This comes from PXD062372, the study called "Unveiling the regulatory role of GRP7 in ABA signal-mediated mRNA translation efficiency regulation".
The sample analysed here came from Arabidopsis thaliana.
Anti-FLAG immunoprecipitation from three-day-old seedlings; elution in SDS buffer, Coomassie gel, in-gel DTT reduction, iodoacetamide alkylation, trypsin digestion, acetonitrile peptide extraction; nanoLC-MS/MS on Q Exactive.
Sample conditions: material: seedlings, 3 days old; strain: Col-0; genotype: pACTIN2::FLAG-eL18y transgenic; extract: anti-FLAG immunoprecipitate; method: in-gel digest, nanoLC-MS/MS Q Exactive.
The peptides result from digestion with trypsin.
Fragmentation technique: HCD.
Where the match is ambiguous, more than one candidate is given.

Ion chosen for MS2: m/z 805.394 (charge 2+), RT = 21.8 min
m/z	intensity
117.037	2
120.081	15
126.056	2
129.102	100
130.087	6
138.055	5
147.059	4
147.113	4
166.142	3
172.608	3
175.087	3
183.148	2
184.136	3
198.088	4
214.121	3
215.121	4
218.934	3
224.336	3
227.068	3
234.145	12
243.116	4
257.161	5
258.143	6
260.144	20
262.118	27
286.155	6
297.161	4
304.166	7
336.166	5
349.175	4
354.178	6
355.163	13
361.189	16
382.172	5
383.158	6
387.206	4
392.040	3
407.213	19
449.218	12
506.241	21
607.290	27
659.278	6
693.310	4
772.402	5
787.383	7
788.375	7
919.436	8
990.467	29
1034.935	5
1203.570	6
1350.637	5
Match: MKFNVANPTTGC[+71.0371]QK - 75%; alternatively something unlisted - 25%
Measured neutral mass: 1608.773 Da
Fragment annotation:
m/z 147.113: y1
m/z 449.218: y3
m/z 506.241: y4
m/z 607.290: y5
m/z 919.436: y8
m/z 990.467: y9
m/z 1203.570: y11
m/z 1350.637: y12
m/z 260.144: b2
m/z 407.213: b3
m/z 129.102: y1-H2O
m/z 130.087: y1-NH3
m/z 257.161: y2-H2O
m/z 258.143: y2-NH3
m/z 243.116: b2-NH3
m/z 787.383: b7-H2O
m/z 788.375: b7-NH3
m/z 214.121: NV internal
m/z 262.118: FN internal
m/z 361.189: FNV internal
m/z 120.081: imm F